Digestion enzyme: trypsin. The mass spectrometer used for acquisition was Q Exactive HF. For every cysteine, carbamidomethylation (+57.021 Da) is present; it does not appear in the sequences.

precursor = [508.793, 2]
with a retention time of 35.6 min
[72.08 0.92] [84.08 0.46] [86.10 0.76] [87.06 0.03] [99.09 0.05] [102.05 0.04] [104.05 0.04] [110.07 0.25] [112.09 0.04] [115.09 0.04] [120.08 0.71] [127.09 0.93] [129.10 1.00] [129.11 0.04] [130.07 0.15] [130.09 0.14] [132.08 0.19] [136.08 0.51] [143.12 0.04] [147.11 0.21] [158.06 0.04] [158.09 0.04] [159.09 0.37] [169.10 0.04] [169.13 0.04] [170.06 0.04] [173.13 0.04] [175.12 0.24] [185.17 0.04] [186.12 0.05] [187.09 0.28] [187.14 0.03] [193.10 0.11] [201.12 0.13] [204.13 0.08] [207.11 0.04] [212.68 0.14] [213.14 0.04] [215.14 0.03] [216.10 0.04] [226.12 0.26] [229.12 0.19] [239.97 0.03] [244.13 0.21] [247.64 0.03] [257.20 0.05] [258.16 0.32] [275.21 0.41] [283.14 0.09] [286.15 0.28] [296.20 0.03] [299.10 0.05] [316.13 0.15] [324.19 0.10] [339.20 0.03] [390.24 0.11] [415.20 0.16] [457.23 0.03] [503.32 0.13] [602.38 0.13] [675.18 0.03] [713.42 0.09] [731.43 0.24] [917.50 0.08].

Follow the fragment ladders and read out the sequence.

Converting the precursor at m/z 508.793 (2+) to neutral mass gives 1015.571 Da.

From the C-terminus, the y series, with water plus one proton (19.018) as its origin:
y1 147.11: +128.09 = K
y2 275.21: +128.10 = K
y3 390.24: +115.03 = D
y4 503.32: +113.08 = L/I
y5 602.38: +99.06 = V
y6 731.43: +129.05 = E
y7 917.50: +186.07 = W
Last y ion to whole peptide (MH+): 99.08 = V

With a proton (1.007) as the starting point, the b ladder from the N-terminus reads:
b2 286.15: +285.14 = a gap (could be E + R, or V + W, in either order)
b3 415.20: +129.05 = E

The assignment is VWEVLDKK, and calculation gives its mass as 1015.570 Da. The mass differences alone cannot distinguish L from I.

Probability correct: 99%
Ion assignments: 72.08 = imm(V), 84.08 = imm(K-NH3), 86.10 = imm(L/I), 102.05 = imm(E), 129.10 = y1-H2O, 130.09 = y1-NH3, 147.11 = y1, 159.09 = imm(W), 257.20 = y2-H2O, 258.16 = a2, 275.21 = y2, 286.15 = b2, 390.24 = y3, 415.20 = b3, 457.23 = int EVLD, 503.32 = y4, 602.38 = y5, 713.42 = y6-H2O, 731.43 = y6, 917.50 = y7